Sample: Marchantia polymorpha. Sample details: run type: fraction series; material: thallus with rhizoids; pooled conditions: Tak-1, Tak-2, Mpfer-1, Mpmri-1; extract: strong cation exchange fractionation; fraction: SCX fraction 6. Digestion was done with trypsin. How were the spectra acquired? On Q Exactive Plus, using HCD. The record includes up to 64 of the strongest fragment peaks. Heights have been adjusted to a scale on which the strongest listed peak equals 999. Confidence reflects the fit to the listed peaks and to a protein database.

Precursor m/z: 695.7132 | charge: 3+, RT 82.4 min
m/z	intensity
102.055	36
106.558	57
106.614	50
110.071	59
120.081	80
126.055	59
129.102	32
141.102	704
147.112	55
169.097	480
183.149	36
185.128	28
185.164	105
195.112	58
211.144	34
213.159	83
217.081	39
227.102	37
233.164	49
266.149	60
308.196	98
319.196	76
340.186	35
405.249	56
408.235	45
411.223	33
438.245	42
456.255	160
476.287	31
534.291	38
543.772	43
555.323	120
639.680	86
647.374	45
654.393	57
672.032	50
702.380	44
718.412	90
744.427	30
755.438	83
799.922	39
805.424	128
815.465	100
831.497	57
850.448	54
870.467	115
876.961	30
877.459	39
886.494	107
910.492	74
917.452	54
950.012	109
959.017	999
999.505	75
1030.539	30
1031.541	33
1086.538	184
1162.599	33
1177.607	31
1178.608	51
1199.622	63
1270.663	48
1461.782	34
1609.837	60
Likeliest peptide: APPPLPELALSEDTVVHTAK
Confidence: 99%
Modified residues: none
Molecular formula: C94H153N23O30
Monoisotopic mass: 2084.1154 Da
Bond coverage: 16 of 19
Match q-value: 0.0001
Protein match: Reticulon-like protein (Mp_6g03260, A0AAF6BN29)
Protein positions: 118-137
Taxon: Marchantia polymorpha
Precursor neutral mass: 2084.118 Da
Explained peaks:
ion	m/z
y1	147.112
y3	319.196
y4	456.255
y5	555.323
y6	654.393
y7	755.438
y8	870.467
y9	999.505
y10	1086.538
y10++	543.772
y11	1199.622
y12	1270.663
y15	1609.837
y15++	805.424
y17++	910.492
y18++	959.017
y18+++	639.680
y19+++	672.032
b2	169.097
b3	266.149
b5	476.287
b7	702.380
b8	815.465
b9	886.494
y1-H2O	129.102
y4-H2O	438.245
y18-H2O++	950.012
a2	141.102
int PL-CO	183.149
int LA	185.128
int PP	195.112
int PL	211.144
int SE	217.081
int PE	227.102
int PPL	308.196
int LPE	340.186
int PPPL	405.249
int PELA	411.223
int PPLPE	534.291
int PPLPEL	647.374
imm E	102.055
imm H	110.071